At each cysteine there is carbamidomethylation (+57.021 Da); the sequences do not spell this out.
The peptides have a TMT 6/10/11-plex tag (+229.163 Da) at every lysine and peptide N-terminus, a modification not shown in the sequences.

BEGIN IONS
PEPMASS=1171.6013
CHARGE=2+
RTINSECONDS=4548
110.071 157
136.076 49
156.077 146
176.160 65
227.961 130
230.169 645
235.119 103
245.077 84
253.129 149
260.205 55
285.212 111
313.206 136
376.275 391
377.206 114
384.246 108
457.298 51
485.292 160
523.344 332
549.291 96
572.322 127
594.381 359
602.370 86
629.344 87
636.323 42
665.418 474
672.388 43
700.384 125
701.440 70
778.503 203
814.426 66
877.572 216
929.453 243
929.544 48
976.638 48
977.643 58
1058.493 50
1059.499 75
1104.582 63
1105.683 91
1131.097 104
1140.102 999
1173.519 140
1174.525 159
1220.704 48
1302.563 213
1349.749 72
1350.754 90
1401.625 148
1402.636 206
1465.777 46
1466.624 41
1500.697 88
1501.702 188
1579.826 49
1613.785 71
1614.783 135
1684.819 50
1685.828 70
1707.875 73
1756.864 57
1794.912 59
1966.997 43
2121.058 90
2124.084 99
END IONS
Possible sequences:
  M[Oxidation]ATSGANDEDEVVIAAFK: 99%
Mods: oxidation on M1; Matched intensity: 61%; Cleavages seen: 13 of 17; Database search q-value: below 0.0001; Order taken from the database: A2-T3, G5-D8
Annotation:
  230.169 tag ion
  665.418 y4
  376.275 y1
  594.381 y3
  523.344 y2
  929.453 b8-64
  877.572 y6
  1302.563 b11-64
  1402.636 b12-64 iso1
  778.503 y5
  485.292 b3-64
  1174.525 b10-64 iso1
  1401.625 b12-64
  1173.519 b10-64
  1614.783 b14-64 iso1
  572.322 b4-64
  700.384 b6-64
  377.206 b1
  384.246 b2-64
  549.291 b3
  1105.683 y8
  1350.754 y10 iso1
  1500.697 b13-64
  629.344 b5-64
  1349.749 y10
  1613.785 b14-64
  1685.828 b15-64 iso1
  814.426 b7-64
  977.643 y7 iso1
  1058.493 b9-64
  1684.819 b15-64
  976.638 y7
  1220.704 y9
  636.323 b4

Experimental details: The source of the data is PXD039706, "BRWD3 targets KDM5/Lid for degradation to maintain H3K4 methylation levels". Material from Drosophila melanogaster was analysed. Sample details: material: embryos; time: 18-24 h after egg laying; extract: anti-HA immunoprecipitation; mixed conditions: BRWD3-HA IP and Oregon-R control IP, 3 replicates each. The digestion used trypsin. Fragment spectra were generated by HCD and measured on Orbitrap Fusion.